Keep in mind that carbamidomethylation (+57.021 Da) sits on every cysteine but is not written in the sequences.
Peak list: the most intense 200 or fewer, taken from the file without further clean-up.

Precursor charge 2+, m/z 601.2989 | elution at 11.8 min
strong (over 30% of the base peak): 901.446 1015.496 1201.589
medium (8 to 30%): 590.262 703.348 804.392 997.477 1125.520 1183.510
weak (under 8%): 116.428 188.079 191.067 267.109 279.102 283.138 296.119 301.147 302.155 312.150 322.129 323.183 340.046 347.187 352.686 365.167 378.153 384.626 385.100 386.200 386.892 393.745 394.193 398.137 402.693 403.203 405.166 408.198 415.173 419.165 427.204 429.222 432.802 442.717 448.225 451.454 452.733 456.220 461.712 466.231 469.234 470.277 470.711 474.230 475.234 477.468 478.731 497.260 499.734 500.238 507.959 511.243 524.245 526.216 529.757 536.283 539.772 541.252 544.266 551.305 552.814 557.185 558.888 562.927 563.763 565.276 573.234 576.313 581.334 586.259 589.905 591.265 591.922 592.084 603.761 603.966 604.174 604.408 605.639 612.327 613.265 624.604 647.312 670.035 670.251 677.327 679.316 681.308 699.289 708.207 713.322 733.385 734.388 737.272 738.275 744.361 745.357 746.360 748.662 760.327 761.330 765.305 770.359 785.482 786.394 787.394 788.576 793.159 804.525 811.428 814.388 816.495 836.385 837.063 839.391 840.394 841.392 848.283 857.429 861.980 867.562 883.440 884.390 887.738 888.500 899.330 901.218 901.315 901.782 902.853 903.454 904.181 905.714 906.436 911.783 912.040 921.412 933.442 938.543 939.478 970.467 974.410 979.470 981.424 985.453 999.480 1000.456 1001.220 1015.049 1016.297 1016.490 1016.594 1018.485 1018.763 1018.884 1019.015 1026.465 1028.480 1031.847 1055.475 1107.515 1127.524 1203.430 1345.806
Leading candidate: SVNPTLDHYR
P(correct): 0.99
Formula: C52H80N16O17; Error: -4.6 ppm; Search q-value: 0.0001; Protein: DUF2433 domain-containing protein (PDIGIT_LOCUS5062, A0A9W4XHE6); Termini: one end was not made by the enzyme; Stretches of unproven order: S1-V2, H8-R10
Matched peaks:
283.138 → b3-H2O+
301.147 → b3+
394.193 → y6-NH3++
402.693 → y6++
442.717 → y7-NH3++
475.234 → y3+
499.734 → y8-NH3++
573.234 → y4-NH3+
590.262 → y4+
591.265 → y4+ isotope
612.327 → b6+
703.348 → y5+
786.394 → y6-H2O+
804.392 → y6+
883.440 → y7-H2O+
901.446 → y7+
997.477 → y8-H2O+
1015.496 → y8+
1201.589 → parent+

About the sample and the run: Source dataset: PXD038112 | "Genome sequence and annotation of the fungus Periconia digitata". Sampled organism(s): Periconia digitata. Conditions of this sample: strain: Y3 (CNCM I-4278); material: mycelium. The digestion used trypsin. Spectrometer: timsTOF Pro.